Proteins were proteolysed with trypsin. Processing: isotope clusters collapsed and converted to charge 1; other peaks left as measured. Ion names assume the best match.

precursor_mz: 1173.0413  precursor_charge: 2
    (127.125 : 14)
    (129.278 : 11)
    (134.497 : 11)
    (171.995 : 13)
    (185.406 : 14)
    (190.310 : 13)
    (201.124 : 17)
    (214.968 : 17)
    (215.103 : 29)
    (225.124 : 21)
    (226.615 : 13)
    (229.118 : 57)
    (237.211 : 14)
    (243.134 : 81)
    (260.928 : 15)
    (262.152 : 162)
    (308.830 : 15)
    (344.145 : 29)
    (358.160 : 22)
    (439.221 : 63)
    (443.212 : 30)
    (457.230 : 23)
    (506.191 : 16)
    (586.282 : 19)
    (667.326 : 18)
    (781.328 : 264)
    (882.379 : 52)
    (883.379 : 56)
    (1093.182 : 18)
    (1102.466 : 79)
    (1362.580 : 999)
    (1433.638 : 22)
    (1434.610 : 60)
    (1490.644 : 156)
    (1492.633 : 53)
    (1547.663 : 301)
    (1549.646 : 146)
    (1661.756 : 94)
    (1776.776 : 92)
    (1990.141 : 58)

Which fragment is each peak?
y2 +SR	262.152
y6	781.328
y7 +T	882.379
y9 +GY	1102.466
y11 +PY	1362.580
y13 +GA	1490.644
y14 +G	1547.663
b2 +EL	243.134
b4 +VD	457.230
b2-H2O	225.124
b4-H2O	439.221
b6-H2O	667.326
int DL-CO	201.124
int VD	215.103
int DL	229.118
int DLD	344.145
int VDLD	443.212
y7 iso1	883.379

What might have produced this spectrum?
ELVDLDLGGAPYGYTPFC[Carbamidomethyl]DSR
Chance of being right: 99%

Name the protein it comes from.
UDP-glucose:glycoprotein glucosyltransferase (LOC113492729, A0A7E5VCZ8, Trichoplusia ni), residues 1376 to 1396.

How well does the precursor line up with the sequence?
Error in ppm: 0.0 (calculated m/z 1173.0414).

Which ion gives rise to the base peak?
m/z 1362.580 is due to y11, that is, the last 11 residues (PYGYTPFCDSR), charge 1+.

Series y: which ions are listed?
y2, y6, y7, y9, y11, y13 and y14.